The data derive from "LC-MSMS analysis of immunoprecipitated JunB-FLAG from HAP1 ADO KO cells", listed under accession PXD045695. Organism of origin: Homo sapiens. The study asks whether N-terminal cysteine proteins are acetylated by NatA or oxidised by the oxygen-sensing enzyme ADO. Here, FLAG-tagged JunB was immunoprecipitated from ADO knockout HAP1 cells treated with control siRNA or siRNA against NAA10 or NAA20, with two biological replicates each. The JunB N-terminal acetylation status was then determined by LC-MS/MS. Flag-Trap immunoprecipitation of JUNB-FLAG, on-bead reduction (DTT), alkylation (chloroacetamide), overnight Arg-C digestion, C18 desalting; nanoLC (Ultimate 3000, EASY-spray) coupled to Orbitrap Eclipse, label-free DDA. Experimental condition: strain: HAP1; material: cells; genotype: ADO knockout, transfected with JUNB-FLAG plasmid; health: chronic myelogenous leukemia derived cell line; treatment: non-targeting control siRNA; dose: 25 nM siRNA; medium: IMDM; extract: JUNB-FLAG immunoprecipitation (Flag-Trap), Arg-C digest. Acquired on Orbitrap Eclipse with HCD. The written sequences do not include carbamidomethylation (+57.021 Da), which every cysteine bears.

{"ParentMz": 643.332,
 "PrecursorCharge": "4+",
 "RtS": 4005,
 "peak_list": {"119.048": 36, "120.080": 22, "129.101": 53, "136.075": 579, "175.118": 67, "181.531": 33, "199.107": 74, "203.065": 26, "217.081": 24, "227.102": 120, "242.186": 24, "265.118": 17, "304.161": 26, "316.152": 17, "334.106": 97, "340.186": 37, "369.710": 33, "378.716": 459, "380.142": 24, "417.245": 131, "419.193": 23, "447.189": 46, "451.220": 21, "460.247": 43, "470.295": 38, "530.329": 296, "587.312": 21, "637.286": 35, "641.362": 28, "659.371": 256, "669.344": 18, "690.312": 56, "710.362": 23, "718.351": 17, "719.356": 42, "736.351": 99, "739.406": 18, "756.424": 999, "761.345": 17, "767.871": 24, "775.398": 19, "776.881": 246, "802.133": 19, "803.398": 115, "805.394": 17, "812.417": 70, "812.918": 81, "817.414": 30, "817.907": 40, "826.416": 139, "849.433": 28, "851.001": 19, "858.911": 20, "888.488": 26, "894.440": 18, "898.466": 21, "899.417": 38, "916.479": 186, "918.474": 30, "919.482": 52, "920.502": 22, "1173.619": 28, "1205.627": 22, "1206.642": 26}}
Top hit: SDMLKDIIKEYTDVYPEIIER
Assignment confidence: 0.99
Other candidates: none close
Mods: none | Chemical formula: C115H184N26O38S | Theoretical neutral mass: 2569.2986 Da | Share of listed intensity explained: 85% | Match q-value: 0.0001 | Source protein: Melanoma-associated antigen D2 (MAGED2, Q9UNF1) | Location: 303-323 | Taxon: Homo sapiens | Measured neutral mass: 2569.299 Da | Order not fixed by the main ion series: S1-D2, K5-D6, K9-E10, Y11-D13
Peak annotations:
m/z 136.075: imm. Y
m/z 175.118: y1
m/z 199.107: int(PE-CO)
m/z 203.065: b2
m/z 217.081: int(TD)
m/z 227.102: int(PE)
m/z 242.186: int(LK)
m/z 265.118: int(YT)
m/z 304.161: y2
m/z 316.152: int(TDV)
m/z 334.106: b3
m/z 340.186: int(PEI)
m/z 369.710: y6-H2O^2
m/z 378.716: y6^2
m/z 380.142: int(YTD)
m/z 417.245: y3
m/z 419.193: a4
m/z 447.189: b4
m/z 460.247: y7^2
m/z 470.295: int(LKDI)
m/z 530.329: y4
m/z 587.312: b10^2
m/z 641.362: y5-H2O
m/z 659.371: y5
m/z 690.312: b6
m/z 710.362: b12-H2O^2
m/z 756.424: y6
m/z 767.871: b13-H2O^2
m/z 775.398: a7
m/z 776.881: b13^2
m/z 803.398: b7
m/z 817.414: b14-H2O^2
m/z 817.907: b14-NH3^2
m/z 826.416: b14^2
m/z 888.488: a8
m/z 898.466: b8-H2O
m/z 916.479: b8
m/z 919.482: y7
m/z 1173.619: b10